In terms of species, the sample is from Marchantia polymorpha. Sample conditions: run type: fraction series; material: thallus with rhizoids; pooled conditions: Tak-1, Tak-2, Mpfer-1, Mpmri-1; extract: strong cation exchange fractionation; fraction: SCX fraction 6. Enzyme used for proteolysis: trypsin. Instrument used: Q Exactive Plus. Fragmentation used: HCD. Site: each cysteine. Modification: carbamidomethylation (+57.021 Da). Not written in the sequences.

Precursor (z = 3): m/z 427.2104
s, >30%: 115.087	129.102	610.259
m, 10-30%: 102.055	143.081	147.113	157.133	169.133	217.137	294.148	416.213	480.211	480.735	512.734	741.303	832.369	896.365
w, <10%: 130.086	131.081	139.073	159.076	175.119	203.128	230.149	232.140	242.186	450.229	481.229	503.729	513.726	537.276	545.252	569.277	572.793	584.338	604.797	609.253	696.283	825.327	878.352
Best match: AAIKAESEGEM[Oxidation]K
Certainty: 99%
Other possibilities: none in contention
Modifications: oxidation on M11
Elemental formula: C52H90N14O21S
Monoisotopic mass: 1278.6126 Da
Precursor error: -2.5 ppm
Backbone bonds with an ion: 10 of 11
Protein: Glyceraldehyde-3-phosphate dehydrogenase (AXG93_2557s1040, A0A176WTL8)
Residues: 273-284
Order not shown by the fragments: G9-E10
Fragment matches: 102.055 = imm. E, 115.087 = a2, 129.102 = y1-H2O, 130.086 = y1-NH3, 143.081 = b2, 147.113 = y1, 230.149 = y2-CH4SO, 242.186 = internal IK, 294.148 = y2, 416.213 = y4-CH4SO, 480.211 = y4, 480.735 = y9-CH4SO 2+, 503.729 = y9-H2O 2+, 512.734 = y9 2+, 537.276 = y10-CH4SO 2+, 545.252 = y5-CH4SO, 569.277 = y10 2+, 572.793 = y11-CH4SO 2+, 584.338 = b6, 604.797 = y11 2+, 609.253 = y5, 696.283 = y6, 825.327 = y7, 832.369 = y8-CH4SO, 878.352 = y8-H2O, 896.365 = y8